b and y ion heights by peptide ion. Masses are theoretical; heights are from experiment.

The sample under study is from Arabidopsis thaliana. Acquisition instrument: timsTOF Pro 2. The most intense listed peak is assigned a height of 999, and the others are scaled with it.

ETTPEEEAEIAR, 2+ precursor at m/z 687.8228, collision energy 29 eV
559.320 682 y5
688.362 547 y6
817.405 999 y7
946.448 547 y8
1043.500 941 y9
1144.548 490 y10

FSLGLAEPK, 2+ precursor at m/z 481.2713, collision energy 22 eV
235.108 574 b2
557.329 432 y5
614.351 999 y6
727.435 917 y7
814.467 858 y8

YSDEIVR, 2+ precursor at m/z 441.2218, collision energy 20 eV
366.130 891 b3
387.271 560 y3
516.314 639 y4
608.256 819 b5
631.341 999 y5
718.373 431 y6

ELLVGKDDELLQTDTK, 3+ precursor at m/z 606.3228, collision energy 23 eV
353.193 999 y6^2
464.235 196 y4
512.308 573 b5
592.294 678 y5
681.841 901 y12^2
705.378 580 y6
731.375 650 y13^2
787.917 915 y14^2
818.462 307 y7
870.457 692 b8
947.504 517 y8
999.499 580 b9
1062.531 538 y9
1112.583 370 b10

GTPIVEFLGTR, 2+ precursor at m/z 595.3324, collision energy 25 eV
276.167 999 y2
333.188 448 y3
369.213 779 b4
446.272 467 y4
468.282 726 b5
593.341 441 y5
722.383 616 y6
821.452 915 y7
857.477 578 b8
914.498 305 b9
934.536 675 y8
1031.588 642 y9

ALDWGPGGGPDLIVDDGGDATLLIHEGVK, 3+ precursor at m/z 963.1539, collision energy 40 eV
486.235 485 b4
540.824 473 y10^2
543.256 719 b5
655.359 520 y13^2
754.352 590 b8
811.373 573 b9
819.920 847 y16^2
908.426 999 b10
908.556 304 y8
1009.604 286 y9
1023.453 304 b11
1067.555 467 y21^2
1080.641 380 y10
1096.066 561 y22^2
1124.576 222 y23^2
1173.103 789 y24^2
1201.614 719 y25^2

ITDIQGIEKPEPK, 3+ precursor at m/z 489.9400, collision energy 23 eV
470.261 805 y4
569.827 702 y10^2
598.356 836 y5
627.340 993 y11^2
628.330 109 b6
677.864 999 y12^2
727.398 520 y6
840.483 478 y7
897.504 285 y8
1025.563 109 y9

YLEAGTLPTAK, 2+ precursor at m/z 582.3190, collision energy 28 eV
406.197 327 b3
416.250 333 y4
477.234 544 b4
529.334 730 y5
687.404 884 y7
758.441 666 y8
887.483 999 y9
1000.567 416 y10

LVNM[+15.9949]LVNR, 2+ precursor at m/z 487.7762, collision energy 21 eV
388.230 698 y3
474.238 814 b4
501.314 705 y4
587.322 650 b5
648.350 890 y5
762.393 999 y6
861.461 459 y7